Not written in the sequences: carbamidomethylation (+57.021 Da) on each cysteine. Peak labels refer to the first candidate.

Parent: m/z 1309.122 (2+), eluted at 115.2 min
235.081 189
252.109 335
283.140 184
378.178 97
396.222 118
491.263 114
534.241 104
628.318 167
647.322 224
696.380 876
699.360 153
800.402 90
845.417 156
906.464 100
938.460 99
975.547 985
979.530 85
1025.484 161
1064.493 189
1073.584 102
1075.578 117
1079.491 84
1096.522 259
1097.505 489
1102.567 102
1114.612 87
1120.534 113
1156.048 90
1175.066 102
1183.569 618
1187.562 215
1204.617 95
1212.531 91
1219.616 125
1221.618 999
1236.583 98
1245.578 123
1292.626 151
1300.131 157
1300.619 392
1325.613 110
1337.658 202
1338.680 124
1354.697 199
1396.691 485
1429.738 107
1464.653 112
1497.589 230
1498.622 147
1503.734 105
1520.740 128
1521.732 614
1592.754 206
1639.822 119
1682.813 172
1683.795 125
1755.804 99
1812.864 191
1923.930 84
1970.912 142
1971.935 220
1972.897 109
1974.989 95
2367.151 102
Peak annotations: 378.178 is y3, 491.263 is y4, 628.318 is y5, 699.360 is y6, 800.402 is y7, 1097.505 is y9, 1212.531 is y10, 1325.613 is y11, 1521.732 is y13, 1592.754 is y14, 1755.804 is y15, 1812.864 is y16, 1970.912 is y18, 1183.569 is y22(2+), 252.109 is b2, 534.241 is b5, 647.322 is b6, 1025.484 is b10, 1096.522 is b11, 1292.626 is b13, 1520.740 is b15, 1120.534 is b21(2+), 1156.048 is b22(2+), 1175.066 is y22-NH3(2+), 235.081 is b2-NH3, 1079.491 is b11-NH3, 1503.734 is b15-NH3, 1971.935 is b19-H2O, 1972.897 is b19-NH3, 1300.131 is p-H2O(2+), 1300.619 is p-NH3(2+), 283.140 is int. PGQ, 396.222 is int. PGQI
First choice: NHPGQISAGYAPVLDCHTAHIACK (confident, 99%)
Mods: only the fixed ones | Formula: C112H173N35O34S2 | Intensity explained: 48% | Protein match: Elongation factor 1-alpha 1 (EEF1A1, P68104) | Location: 348-371 | Taxon: Homo sapiens | Neutral mass: 2616.229 Da | Order taken from the database: N1-H2, P3-Q5, S7-A8, P12-V13, C16-H17, C23-K24

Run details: The sample comes from Homo sapiens. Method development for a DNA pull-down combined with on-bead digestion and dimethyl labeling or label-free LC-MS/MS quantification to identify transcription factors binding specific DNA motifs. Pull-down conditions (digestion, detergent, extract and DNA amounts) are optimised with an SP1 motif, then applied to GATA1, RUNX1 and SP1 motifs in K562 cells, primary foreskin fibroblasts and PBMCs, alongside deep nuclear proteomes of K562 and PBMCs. Sample conditions: strain: K562; treatment: none (nuclear proteome); extract: nuclear extract, FASP digest; method: label-free, SAX fractionation; fraction: SAX pH 11. Fragmentation method: HCD.